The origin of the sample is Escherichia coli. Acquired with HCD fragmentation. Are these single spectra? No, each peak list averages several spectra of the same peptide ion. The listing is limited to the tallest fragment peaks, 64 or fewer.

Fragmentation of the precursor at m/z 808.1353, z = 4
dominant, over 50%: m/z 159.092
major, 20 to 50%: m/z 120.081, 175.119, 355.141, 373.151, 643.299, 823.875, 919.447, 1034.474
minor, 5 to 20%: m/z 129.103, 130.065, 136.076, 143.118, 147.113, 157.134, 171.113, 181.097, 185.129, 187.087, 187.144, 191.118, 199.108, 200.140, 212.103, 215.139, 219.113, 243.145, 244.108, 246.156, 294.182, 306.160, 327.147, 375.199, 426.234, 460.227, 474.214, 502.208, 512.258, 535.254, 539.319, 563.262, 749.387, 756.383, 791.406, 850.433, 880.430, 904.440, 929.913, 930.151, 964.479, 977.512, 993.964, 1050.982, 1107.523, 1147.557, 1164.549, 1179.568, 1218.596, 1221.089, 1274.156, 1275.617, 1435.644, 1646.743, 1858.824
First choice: EGWFAPTLNLNKPDPNC[+57.0215]GALDYIMHEAR (near certain, 99%)
Modified residues: carbamidomethylation on C17
Calculated monoisotopic mass: 3228.5121 Da
Assignments:
- immonium F, 120.08
- immonium Y, 136.08
- int AL-CO, 157.13
- immonium W, 159.09
- int PT-CO, 171.11
- y1, 175.12
- int PT-H2O, 181.10
- int AL, 185.13
- int TL-CO, 187.14
- int FA-CO, 191.12
- int PT, 199.11
- int PN, 212.10
- int TL, 215.14
- int FA, 219.11
- int NK, 243.15
- int GW, 244.11
- y2, 246.16
- b3-H2O, 355.14
- b3, 373.15
- y3, 375.20
- int PTLN, 426.23
- y7^2, 460.23
- b4-H2O, 502.21
- y4, 512.26
- int PTLNL, 539.32
- y5, 643.30
- y6, 756.38
- y14^2, 823.88
- y23^3, 880.43
- y7, 919.45
- y16^2, 929.91
- y17^2, 993.96
- y8, 1034.47
- y18^2, 1050.98
- y19^2, 1107.52
- y9, 1147.56
- y20^2, 1164.55
- y10, 1218.60
- y21^2, 1221.09
- y11, 1275.62
- y12, 1435.64
- y14, 1646.74
- y16, 1858.82